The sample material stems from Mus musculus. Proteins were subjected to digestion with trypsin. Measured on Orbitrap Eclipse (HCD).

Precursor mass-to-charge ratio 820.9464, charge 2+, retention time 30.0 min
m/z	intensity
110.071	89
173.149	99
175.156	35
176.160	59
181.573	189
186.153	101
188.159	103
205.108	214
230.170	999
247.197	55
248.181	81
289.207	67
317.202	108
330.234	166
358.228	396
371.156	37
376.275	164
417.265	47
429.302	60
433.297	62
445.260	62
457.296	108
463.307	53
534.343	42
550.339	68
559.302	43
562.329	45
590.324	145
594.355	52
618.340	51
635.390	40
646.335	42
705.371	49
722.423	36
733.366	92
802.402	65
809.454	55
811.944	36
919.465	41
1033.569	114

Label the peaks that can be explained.
mz,ion
376.275,y1
433.297,y2
534.343,y3
635.390,y4
722.423,y5
809.454,y6
317.202,b1
445.260,b2
559.302,b3
646.335,b4
733.366,b5
919.465,b7
289.207,a1
417.265,a2
618.340,a4
705.371,a5
811.944,precursor-H2O^2
230.170,whole tag

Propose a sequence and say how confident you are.
(tmt)-SQNSSVSSTTGK(tmt), secure, 99%

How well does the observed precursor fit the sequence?
Calc. m/z 820.9464, error 0.0 ppm.

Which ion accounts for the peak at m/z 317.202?
The peak at m/z 317.202 comes from b1, that is, the first residue (S), charge 1+.